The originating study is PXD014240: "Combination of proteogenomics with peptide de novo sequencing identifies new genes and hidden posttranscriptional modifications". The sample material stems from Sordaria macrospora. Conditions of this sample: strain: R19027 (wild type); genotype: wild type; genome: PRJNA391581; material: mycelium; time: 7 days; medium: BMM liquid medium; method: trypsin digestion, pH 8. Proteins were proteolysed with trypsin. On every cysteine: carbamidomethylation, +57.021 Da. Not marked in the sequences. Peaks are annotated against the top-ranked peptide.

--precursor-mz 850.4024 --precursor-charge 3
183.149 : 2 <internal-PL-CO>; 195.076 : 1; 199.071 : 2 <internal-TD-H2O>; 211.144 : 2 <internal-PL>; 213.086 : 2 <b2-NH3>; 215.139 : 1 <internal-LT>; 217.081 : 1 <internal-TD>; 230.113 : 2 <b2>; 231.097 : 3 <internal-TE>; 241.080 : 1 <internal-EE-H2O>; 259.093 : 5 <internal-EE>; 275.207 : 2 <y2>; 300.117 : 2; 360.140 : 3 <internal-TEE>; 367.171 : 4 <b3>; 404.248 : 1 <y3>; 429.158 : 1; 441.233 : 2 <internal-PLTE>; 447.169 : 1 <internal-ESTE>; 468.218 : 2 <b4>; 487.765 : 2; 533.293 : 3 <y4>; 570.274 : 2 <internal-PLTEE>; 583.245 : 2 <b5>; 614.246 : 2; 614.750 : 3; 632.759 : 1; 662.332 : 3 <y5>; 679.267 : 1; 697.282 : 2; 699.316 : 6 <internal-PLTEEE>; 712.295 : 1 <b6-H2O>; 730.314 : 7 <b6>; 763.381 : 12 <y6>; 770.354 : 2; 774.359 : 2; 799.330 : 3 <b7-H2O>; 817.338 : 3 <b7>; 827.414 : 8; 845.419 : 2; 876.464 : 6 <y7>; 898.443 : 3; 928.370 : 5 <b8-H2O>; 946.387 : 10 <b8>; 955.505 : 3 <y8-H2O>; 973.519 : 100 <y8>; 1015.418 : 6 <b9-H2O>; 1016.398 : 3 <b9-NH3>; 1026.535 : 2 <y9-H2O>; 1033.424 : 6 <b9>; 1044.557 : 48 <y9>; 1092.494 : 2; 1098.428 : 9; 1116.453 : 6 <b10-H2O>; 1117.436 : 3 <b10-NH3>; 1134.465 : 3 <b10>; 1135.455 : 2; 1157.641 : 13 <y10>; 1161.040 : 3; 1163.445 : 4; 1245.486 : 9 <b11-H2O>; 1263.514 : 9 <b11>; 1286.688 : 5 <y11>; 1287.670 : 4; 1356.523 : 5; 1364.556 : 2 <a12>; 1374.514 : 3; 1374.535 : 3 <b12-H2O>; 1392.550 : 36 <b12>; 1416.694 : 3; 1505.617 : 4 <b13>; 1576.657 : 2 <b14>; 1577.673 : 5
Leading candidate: TQHTDFSESTEEIAPLTEEEKK
ID confidence: 99%
Not ruled out: none close
Formula: C108H169N27O44
Calculated monoisotopic mass: 2548.1817 Da
Mass error: +1.4 ppm
Protein match: Uncharacterized protein (SMACR_05524, A0A8S8ZZB1)
Residues: 98-119
Neutral mass: 2548.185 Da
Stretches of unproven order: T1-Q2